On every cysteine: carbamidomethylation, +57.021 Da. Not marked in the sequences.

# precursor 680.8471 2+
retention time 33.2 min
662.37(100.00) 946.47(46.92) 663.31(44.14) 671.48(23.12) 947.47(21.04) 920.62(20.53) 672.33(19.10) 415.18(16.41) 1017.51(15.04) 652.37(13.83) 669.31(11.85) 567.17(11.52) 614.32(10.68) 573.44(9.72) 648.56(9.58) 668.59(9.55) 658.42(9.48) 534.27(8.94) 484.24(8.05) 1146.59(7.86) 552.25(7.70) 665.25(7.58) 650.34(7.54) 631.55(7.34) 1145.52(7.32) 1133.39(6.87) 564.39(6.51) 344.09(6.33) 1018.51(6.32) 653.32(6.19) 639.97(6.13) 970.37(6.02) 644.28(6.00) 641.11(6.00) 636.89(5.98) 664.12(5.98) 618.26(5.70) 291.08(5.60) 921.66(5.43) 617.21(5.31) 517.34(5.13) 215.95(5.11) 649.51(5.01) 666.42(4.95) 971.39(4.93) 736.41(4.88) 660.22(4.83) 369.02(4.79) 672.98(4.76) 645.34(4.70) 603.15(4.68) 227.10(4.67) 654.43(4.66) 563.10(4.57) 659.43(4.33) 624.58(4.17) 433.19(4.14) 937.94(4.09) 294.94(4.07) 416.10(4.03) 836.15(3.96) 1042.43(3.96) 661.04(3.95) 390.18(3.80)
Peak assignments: 390.18 is y4; 665.25 is y6 +FQ; 736.41 is y7 +A; 946.47 is y9 +PL; 1017.51 is y10 +A; 1145.52 is y11 +Q; 573.44 is y11++; 215.95 is b2 +SQ; 344.09 is b3 +Q; 415.18 is b4 +A; 1042.43 is b10; 484.24 is a5; 416.10 is b4 M+1; 947.47 is y9 M+1; 1018.51 is y10 M+1
Plausible peptides: {"SQQAPLAFQAGDK": "99%"}
Mods: none; Chemical formula: C59H93N17O20; Bond coverage: 7 of 12; Protein match: Chondroitin sulfate proteoglycan 4 (Cspg4, Q8VHY0)

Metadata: The sample under study is from Mus musculus. Recorded for this sample: material: aortic arch; genotype: Ldlr knockout; medium: high-fat diet; time: 15 weeks of treatment; treatment: control antisense oligonucleotide (ASO-CT). The protease here was trypsin. Mass spectrometer Orbitrap Fusion Lumos, fragmentation CID. Fragment m/z values are accurate only to about 0.5.